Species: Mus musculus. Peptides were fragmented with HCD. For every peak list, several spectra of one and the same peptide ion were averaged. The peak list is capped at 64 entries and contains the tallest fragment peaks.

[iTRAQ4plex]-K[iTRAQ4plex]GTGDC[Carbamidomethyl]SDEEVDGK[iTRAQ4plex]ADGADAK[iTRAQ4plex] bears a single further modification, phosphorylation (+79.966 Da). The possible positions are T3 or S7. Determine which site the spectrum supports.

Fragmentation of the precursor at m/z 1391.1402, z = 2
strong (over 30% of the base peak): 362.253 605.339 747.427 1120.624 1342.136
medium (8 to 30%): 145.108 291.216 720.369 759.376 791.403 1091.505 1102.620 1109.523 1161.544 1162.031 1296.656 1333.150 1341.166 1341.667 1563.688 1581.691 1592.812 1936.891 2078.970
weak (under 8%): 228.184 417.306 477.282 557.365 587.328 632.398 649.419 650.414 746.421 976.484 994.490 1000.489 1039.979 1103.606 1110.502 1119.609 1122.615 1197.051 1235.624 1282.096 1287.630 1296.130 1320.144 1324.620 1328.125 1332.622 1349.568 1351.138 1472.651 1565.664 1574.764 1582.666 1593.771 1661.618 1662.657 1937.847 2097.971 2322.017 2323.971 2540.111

S7 is the site: [iTRAQ4plex]-K[iTRAQ4plex]GTGDC[Carbamidomethyl]S[Phospho]DEEVDGK[iTRAQ4plex]ADGADAK[iTRAQ4plex]. S7 fits b4 at 632.398 and b5 at 747.427; the alternative, T3, fails to.

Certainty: almost certain, 99%
Fragment assignments: 291.216 y1; 362.253 y2; 477.282 y3; 605.339 y5; 720.369 y6; 791.403 y7; 1120.624 y9; 1592.812 y13; 417.306 b1; 632.398 b4; 747.427 b5; 587.328 y5-H2O; 1102.620 y9-H2O; 1103.606 y9-NH3; 1936.891 y16-H3PO4; 557.365 b3-H2O; 976.484 b7-H3PO4; 1091.505 b8-H3PO4; 1563.688 b12-H3PO4; 2078.970 b16-H3PO4; 1039.979 b16-H3PO4²⁺; 1161.544 b19-H3PO4²⁺; 1197.051 b20-H3PO4²⁺; 145.108 tag ion; 1162.031 b19-H3PO4²⁺ iso1